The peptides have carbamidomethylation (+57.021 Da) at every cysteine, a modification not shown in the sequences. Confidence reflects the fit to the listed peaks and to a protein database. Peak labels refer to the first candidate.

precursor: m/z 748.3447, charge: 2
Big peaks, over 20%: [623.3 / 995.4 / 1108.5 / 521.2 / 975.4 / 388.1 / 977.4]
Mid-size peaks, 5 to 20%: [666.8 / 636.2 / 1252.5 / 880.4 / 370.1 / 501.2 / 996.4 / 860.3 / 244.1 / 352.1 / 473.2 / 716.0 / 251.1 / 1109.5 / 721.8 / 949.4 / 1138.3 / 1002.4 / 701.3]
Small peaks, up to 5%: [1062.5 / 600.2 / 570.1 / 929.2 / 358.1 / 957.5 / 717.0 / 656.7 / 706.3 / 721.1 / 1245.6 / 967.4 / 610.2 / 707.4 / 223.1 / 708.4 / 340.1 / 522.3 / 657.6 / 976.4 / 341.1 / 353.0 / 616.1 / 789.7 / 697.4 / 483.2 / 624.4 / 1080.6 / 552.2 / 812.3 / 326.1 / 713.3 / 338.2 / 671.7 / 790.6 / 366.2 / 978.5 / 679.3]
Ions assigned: 244.1 [y2]; 358.1 [y3]; 521.2 [y4]; 636.2 [y5]; 880.4 [y7]; 995.4 [y8]; 1108.5 [y9]; 1245.6 [y10]; 623.3 [y10^2+]; 666.8 [y11^2+]; 251.1 [b2]; 388.1 [b3]; 501.2 [b4]; 616.1 [b5]; 860.3 [b7]; 975.4 [b8]; 1138.3 [b9]; 1252.5 [b10]; 340.1 [y3-H2O]; 977.4 [y8-H2O]; 370.1 [b3-H2O]; 483.2 [b4-H2O]; 957.5 [b8-H2O]; 223.1 [a2]; 473.2 [a4]; 522.3 [y4 iso1]; 976.4 [b8 iso1]; 996.4 [y8 iso1]; 1109.5 [y9 iso1]
Possible identities:
1. YSHIS(+27.99)MLDYNPK 90%
Mass error: -4.3 ppm
Bonds covered: 9 of 11
Order not shown by the fragments: M6-L7, P11-K12

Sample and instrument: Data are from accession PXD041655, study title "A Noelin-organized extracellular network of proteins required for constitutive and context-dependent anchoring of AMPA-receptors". The study covers Mus musculus and Rattus norvegicus. Conditions of this sample: method: Orbitrap Elite, nanoLC-MS/MS, CID top-10, positive; genotype: wild type; treatment: affinity purification with anti-His-tag antibody. Protein cleavage by trypsin. Ions fragmented via CID. The fragment scans are low resolution (about ±0.5 m/z).